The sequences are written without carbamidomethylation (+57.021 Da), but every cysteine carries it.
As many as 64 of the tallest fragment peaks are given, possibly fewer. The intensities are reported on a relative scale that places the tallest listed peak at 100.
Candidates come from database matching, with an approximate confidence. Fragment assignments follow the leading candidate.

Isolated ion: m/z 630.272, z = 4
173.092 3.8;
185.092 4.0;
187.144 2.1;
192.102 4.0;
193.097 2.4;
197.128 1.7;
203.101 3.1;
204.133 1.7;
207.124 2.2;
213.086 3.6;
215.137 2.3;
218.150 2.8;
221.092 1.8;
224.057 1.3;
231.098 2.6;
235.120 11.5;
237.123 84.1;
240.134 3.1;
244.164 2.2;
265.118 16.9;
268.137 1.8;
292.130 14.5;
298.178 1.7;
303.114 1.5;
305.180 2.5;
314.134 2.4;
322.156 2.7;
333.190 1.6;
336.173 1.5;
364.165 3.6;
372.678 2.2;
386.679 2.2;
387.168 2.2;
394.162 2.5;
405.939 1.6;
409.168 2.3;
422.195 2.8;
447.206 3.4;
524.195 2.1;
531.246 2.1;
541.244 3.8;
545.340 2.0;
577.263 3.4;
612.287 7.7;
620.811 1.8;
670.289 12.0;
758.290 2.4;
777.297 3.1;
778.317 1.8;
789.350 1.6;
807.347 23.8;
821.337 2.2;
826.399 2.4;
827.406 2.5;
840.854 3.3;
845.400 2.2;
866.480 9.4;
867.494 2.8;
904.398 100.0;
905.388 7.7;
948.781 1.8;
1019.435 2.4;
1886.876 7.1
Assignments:
y2 +AK 218.15
y4 +CY 541.24
y5 +E 670.29
y6 +H 807.35
y7 +P 904.40
y8 +D 1019.44
y9(3+) +A 364.17
y14(2+) 840.85
y15(2+) +E 905.39
b2 +TY 265.12
b3 +E 394.16
a2 237.12
internal DP-CO 185.09
internal TL-CO 187.14
internal TL-H2O 197.13
internal TT 203.10
internal PH-CO 207.12
internal DP 213.09
internal TL 215.14
internal ET 231.10
internal PH 235.12
internal CAA 303.11
internal PHEC 524.20
internal PHECYA 758.29
Peptide: TYETTLEKCCAAADPHECYAK 99%
Mods: only the fixed ones
Calculated mass: 2517.0610 Da
Observed mass: 2517.059 Da
Order not fixed by the main ion series: T1-Y2, T4-L6, K8-A12, C18-Y19, A20-K21

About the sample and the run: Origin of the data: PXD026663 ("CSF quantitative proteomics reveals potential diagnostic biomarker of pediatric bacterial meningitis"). This sample is of Homo sapiens origin. Conditions of this sample: material: cerebrospinal fluid. Digest: trypsin. The mass spectrometer used for acquisition was Q Exactive. The peak lists were processed by MaxQuant, which moves fragments of known charge to their 1+ m/z.